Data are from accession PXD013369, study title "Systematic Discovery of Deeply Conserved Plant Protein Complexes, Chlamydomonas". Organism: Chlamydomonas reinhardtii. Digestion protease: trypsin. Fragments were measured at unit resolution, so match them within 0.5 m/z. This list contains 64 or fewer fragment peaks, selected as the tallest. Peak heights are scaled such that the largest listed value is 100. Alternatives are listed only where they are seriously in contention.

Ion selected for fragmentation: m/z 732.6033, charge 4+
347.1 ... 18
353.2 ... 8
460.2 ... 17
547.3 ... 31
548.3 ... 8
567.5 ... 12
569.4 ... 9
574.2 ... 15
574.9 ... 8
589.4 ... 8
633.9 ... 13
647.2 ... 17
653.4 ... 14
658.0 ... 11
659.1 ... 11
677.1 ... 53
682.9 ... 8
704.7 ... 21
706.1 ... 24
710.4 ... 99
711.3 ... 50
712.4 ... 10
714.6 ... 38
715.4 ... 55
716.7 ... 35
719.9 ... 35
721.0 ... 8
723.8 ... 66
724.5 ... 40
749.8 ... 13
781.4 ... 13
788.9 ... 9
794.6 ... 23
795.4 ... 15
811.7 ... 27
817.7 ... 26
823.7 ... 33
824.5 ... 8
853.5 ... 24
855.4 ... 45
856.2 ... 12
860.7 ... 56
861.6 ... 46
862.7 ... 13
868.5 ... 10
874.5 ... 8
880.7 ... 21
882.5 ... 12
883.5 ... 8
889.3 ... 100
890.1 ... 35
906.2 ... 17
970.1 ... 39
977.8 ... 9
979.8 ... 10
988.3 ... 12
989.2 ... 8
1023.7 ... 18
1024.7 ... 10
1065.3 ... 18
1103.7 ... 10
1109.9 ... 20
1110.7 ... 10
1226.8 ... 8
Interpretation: GHIGLWPEAAFAAHSC[Carbamidomethyl]APTATAYSIGDR
Certainty: 0.90
Chemical formula: C130H191N37O39S | Error: +0.7 ppm | Share of listed intensity explained: 39% | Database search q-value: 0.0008 | Precursor neutral mass: 2926.384 Da
Assignments: 347.1 is y3; 460.2 is y4; 547.3 is y5; 548.3 is y5 13C; 710.4 is y6; 711.3 is y6 13C; 716.7 is b21³⁺; 781.4 is y7; 817.7 is y23³⁺ or b24-H2O³⁺; 823.7 is b24³⁺; 853.5 is b16²⁺; 855.4 is y24³⁺; 882.5 is y8; 883.5 is y8 13C; 889.3 is b17²⁺; 988.3 is b19²⁺; 1023.7 is b20²⁺; 1065.3 is b21-H2O²⁺; 1109.9 is b22²⁺